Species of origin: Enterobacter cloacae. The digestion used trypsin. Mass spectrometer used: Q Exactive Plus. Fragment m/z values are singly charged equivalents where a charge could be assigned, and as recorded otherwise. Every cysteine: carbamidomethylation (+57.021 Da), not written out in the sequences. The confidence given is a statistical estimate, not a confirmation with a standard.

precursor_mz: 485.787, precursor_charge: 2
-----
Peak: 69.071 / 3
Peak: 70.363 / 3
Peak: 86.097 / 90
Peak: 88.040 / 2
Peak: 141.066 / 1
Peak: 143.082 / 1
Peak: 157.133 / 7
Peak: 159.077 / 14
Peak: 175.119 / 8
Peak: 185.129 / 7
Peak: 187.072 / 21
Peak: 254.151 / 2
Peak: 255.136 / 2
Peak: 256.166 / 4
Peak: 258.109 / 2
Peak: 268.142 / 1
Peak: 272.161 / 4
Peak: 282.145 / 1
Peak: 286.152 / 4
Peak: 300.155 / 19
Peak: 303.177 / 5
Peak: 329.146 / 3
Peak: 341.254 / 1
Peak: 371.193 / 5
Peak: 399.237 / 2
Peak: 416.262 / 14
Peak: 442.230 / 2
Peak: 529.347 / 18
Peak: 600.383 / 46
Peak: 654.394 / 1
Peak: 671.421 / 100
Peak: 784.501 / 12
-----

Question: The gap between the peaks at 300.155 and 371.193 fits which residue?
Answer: Gap 71.038: alanine (A), residue mass 71.037.

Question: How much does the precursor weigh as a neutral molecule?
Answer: 969.559 Da [(m/z − 1.00728) × 2].

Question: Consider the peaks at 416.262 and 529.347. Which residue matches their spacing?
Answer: The gap equals 113.085 and corresponds to leucine or isoleucine (L/I), which has a residue mass of 113.084.

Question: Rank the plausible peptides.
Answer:
#1 DAIAALIQR | almost certain

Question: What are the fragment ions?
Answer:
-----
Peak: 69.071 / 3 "unknown"
Peak: 70.363 / 3 "unknown"
Peak: 86.097 / 90 "immonium L/I"
Peak: 88.040 / 2 "a1"
Peak: 141.066 / 1 "unknown"
Peak: 143.082 / 1 "int(AA)"
Peak: 157.133 / 7 "int(AI-CO)"
Peak: 159.077 / 14 "a2"
Peak: 175.119 / 8 "y1"
Peak: 185.129 / 7 "int(AI)"
Peak: 187.072 / 21 "b2"
Peak: 254.151 / 2 "unknown"
Peak: 255.136 / 2 "unknown"
Peak: 256.166 / 4 "int(AIA)"
Peak: 258.109 / 2 "unknown"
Peak: 268.142 / 1 "unknown"
Peak: 272.161 / 4 "a3"
Peak: 282.145 / 1 "b3-H2O"
Peak: 286.152 / 4 "y2-NH3"
Peak: 300.155 / 19 "b3"
Peak: 303.177 / 5 "y2"
Peak: 329.146 / 3 "unknown"
Peak: 341.254 / 1 "unknown"
Peak: 371.193 / 5 "b4"
Peak: 399.237 / 2 "y3-NH3"
Peak: 416.262 / 14 "y3"
Peak: 442.230 / 2 "b5"
Peak: 529.347 / 18 "y4"
Peak: 600.383 / 46 "y5"
Peak: 654.394 / 1 "y6-NH3"
Peak: 671.421 / 100 "y6"
Peak: 784.501 / 12 "y7"
-----

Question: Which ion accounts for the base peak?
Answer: That's y6 at m/z 671.421, in other words the last 6 residues (AALIQR), charge 1+.